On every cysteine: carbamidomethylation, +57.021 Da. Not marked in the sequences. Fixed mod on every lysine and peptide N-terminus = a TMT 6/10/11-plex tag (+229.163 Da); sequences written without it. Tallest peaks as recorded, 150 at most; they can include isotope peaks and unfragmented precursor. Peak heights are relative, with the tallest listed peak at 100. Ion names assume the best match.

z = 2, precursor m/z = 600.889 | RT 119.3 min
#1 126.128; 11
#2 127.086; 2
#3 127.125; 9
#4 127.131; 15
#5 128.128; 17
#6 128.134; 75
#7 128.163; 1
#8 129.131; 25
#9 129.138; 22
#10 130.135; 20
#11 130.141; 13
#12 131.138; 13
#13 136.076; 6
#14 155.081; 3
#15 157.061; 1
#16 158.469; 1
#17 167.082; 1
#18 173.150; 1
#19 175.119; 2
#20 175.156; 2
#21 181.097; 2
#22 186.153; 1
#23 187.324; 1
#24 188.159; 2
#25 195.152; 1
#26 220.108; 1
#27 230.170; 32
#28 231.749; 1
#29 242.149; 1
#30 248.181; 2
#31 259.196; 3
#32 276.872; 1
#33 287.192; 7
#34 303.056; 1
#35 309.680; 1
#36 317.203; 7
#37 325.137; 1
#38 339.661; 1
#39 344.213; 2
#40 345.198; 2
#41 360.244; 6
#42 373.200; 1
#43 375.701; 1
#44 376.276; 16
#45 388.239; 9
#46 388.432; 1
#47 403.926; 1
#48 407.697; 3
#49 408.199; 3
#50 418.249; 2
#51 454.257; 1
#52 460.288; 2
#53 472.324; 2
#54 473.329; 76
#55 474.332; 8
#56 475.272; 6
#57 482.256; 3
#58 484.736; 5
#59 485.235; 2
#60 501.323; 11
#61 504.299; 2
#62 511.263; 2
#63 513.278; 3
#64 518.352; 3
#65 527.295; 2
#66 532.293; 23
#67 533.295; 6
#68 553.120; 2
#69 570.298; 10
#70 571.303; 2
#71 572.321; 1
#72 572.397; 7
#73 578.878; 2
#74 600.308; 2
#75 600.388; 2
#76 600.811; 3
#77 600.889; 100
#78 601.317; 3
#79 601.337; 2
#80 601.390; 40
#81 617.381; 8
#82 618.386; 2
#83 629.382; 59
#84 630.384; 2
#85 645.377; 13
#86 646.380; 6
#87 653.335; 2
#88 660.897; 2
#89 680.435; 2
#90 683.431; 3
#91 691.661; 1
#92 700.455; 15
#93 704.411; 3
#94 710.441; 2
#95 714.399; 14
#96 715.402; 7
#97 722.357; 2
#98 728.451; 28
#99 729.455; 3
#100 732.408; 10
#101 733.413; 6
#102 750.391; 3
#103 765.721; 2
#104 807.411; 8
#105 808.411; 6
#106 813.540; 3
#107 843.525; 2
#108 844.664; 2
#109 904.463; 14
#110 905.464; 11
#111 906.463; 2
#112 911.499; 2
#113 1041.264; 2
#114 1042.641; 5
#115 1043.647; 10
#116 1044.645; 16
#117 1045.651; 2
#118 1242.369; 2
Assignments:
- 376.276: y1
- 473.329: y2
- 572.397: y3
- 700.455: y4
- 813.540: y5
- 287.192: b1
- 388.239: b2
- 501.323: b3
- 629.382: b4
- 728.451: b5
- 683.431: y4-NH3
- 710.441: b5-H2O
- 259.196: a1
- 360.244: a2
- 601.390: a4
- 600.889: p++
- 242.149: internal LQ
- 230.170: cleaved tag
- 126.128: tag reporter
- 127.125: tag reporter
- 127.131: tag reporter
- 128.128: tag reporter
- 128.134: tag reporter
- 129.131: tag reporter
- 129.138: tag reporter
- 130.135: tag reporter
- 130.141: tag reporter
- 131.138: tag reporter
- 474.332: y2 iso1
- 630.384: b4 iso1
- 729.455: b5 iso1
Candidates, best first: {"GTLQVPK": "confident, 99%"}
Theoretical neutral mass: 1199.7644 Da
Share of listed intensity explained: 67%
Backbone bonds with an ion: 6 of 6
Protein match: Oxysterol-binding protein-related protein 3 (OSBPL3, Q9H4L5)
Position in protein: 287-293
Order not shown by the fragments: none

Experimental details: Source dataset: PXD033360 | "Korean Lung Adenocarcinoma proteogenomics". The sample derives from Homo sapiens. Cleaved with trypsin. The measurements used Q Exactive as the mass spectrometer and HCD for fragmentation.